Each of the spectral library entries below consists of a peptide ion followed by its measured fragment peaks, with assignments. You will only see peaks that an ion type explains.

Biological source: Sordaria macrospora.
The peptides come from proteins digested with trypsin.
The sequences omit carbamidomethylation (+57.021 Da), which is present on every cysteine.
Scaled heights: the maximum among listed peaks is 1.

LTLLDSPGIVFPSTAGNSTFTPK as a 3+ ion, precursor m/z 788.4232
187.144  0.04 a2
197.129  0.07 b2-H2O
215.138  0.08 b2
226.154  0.04 y2-H2O
242.113  0.02 int(SPG)
244.165  0.16 y2
268.165  0.15 int(PGI)
310.212  0.16 b3-H2O
327.202  0.02 y3-H2O
328.223  0.05 b3
342.204  0.04 int(LLD)
345.213  0.11 y3
367.233  0.06 int(PGIV)
492.281  0.03 y4
514.299  0.02 int(PGIVF)
556.334  0.05 b5
593.326  0.04 y5
595.792  0.03 y12-NH3^2+
625.353  0.02 b6-H2O
643.363  0.05 b6
680.359  0.06 y6
779.428  0.04 b8-H2O
794.396  0.05 y7
797.434  0.20 b8
833.409  0.02 y8-H2O
851.423  0.40 y8
892.501  0.03 b9-H2O
904.440  0.02 y9-H2O
910.526  0.24 b9
922.462  0.23 y9
1009.593  0.19 b10
1023.508  0.21 y10
1110.540  0.26 y11
1156.645  0.03 b11
1189.585  0.15 y12-H2O
1207.595  1.00 y12
1337.645  0.02 y13-NH3
1354.664  0.05 y13
Estimated probability: 0.99

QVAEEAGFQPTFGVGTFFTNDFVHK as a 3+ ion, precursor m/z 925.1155
200.139  0.40 a2
201.087  0.22 int(AE)
205.097  0.06 int(GF)
210.124  0.05 b2-H2O
211.108  0.04 b2-NH3
221.128  0.04 int(TF-CO)
228.134  0.18 b2
241.081  0.05 int(EE-H2O)
249.124  0.02 int(TF)
259.091  0.07 int(EE)
266.161  0.10 y2-H2O
276.134  0.10 int(FQ)
281.159  0.06 b3-H2O
282.144  0.13 b3-NH3
284.171  0.23 y2
288.134  0.04 int(TFG-H2O)
299.172  0.10 b3
306.144  0.02 int(TFG)
312.119  0.08 int(AEE-H2O)
330.130  0.18 int(AEE)
333.156  0.06 int(GFQ)
383.241  0.05 y3
401.165  0.03 int(AEEA)
403.197  0.14 int(PTFG)
410.204  0.05 b4-H2O
411.190  0.12 b4-NH3
428.217  0.03 b4
502.265  0.09 int(PTFGV)
530.309  0.14 y4
539.245  0.07 b5-H2O
540.231  0.07 b5-NH3
557.258  0.09 b5
610.289  0.08 b6-H2O
611.267  0.07 b6-NH3
628.293  0.09 b6
645.331  0.07 y5
667.305  0.08 b7-H2O
668.291  0.12 b7-NH3
685.317  0.15 b7
759.382  0.13 y6
814.369  0.09 b8-H2O
815.359  0.06 b8-NH3
832.391  0.11 b8
860.423  0.33 y7
907.459  0.11 y16^2+
942.430  0.38 b9-H2O
960.438  0.24 b9
1007.494  0.45 y8
1154.562  0.35 y9
1255.611  0.11 y10
1295.620  0.13 y11-NH3
1312.634  1.00 y11
1314.618  0.06 y24-NH3^2+
1344.621  0.06 b13-H2O
1345.605  0.06 b13-NH3
1411.690  0.15 y12
1450.703  0.11 y13-H2O
1468.720  0.46 y13
1615.792  0.19 y14
1795.860  0.23 y16-H2O
1923.954  0.22 y17-H2O
Estimated probability: 0.99

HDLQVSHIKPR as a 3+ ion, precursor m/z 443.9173
101.071  0.06 imm(Q)
110.071  1.00 imm(H)
175.119  0.08 y1
201.123  0.07 int(DL-CO)
223.155  0.01 int(HI-CO)
225.098  0.05 a2
229.119  0.04 int(DL)
235.082  0.02 b2-H2O
242.149  0.05 int(LQ)
247.622  0.03 b4^2+
251.149  0.02 int(HI)
253.093  0.22 b2
255.145  0.04 y2-NH3
272.171  0.17 y2
338.181  0.02 a3
348.166  0.05 b3-H2O
357.178  0.07 int(DLQ)
366.177  0.06 b3
369.226  0.06 y6^2+
400.197  0.06 b7-H2O^2+
400.266  0.35 y3
409.199  0.07 b7^2+
418.757  0.05 y7^2+
456.246  0.02 int(DLQV)
466.241  0.02 a4
473.782  0.03 y8-H2O^2+
474.272  0.05 y8-NH3^2+
482.789  0.03 y8^2+
494.235  0.21 b4
496.326  0.01 y4-NH3
513.350  0.51 y4
539.329  0.08 y9^2+
565.312  0.03 a5
588.326  0.01 y10-NH3^2+
593.308  0.10 b5
596.842  0.16 y10^2+
650.411  0.39 y5
652.344  0.02 a6
662.326  0.15 b6-H2O
680.338  0.13 b6
719.431  0.04 y6-H2O
737.440  0.28 y6
799.384  0.01 b7-H2O
817.395  0.03 b7
836.512  0.15 y7
964.568  0.04 y8
Estimated probability: 0.99

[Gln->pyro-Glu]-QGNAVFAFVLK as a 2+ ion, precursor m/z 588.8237
86.096  0.38 imm(L/I)
120.081  0.24 imm(F)
129.102  0.11 y1-H2O
147.113  0.09 y1
169.062  0.06 b2
260.196  0.10 y2
283.103  1.00 b3
326.145  0.25 a4
354.139  0.86 b4
359.263  0.08 y3
366.181  0.12 int(FAF)
453.209  0.10 b5
465.249  0.11 int(VFAF)
506.333  0.07 y4
577.365  0.12 y5
724.437  0.77 y6
823.505  0.10 y7
Estimated probability: 0.99

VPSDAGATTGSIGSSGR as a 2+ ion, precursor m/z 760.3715
157.097  0.04 int(PS-CO)
158.092  0.01 y1-NH3
169.134  0.21 a2
175.120  0.01 y1
185.092  0.10 int(PS)
197.128  0.19 b2
232.141  0.03 y2
266.148  0.01 b3-H2O
282.108  0.05 int(PSD-H2O)
284.161  0.05 b3
300.119  0.33 int(PSD)
319.172  0.03 y3
371.156  0.27 int(PSDA)
399.187  0.15 b4
406.204  0.06 y4
428.178  0.09 int(PSDAG)
442.231  0.11 a5
463.226  0.27 y5
470.225  0.12 b5
527.246  0.03 b6
570.285  0.04 a7
576.305  0.12 y6
598.277  0.07 b7
663.337  0.13 y7
681.315  0.04 b8-H2O
699.334  0.03 b8
701.833  0.11 y16-H2O^2+
702.347  0.02 y8-H2O
710.836  0.47 y16^2+
720.364  0.45 y8
751.360  0.09 precursor-H2O^2+
821.412  0.57 y9
922.457  0.92 y10
993.493  0.38 y11
1032.508  0.03 y12-H2O
1050.519  1.00 y12
1121.556  0.44 y13
1218.568  0.03 y14-H2O
1236.577  0.33 y14
1305.589  0.07 y15-H2O
1323.611  0.70 y15
1420.651  0.08 y16
Estimated probability: 0.99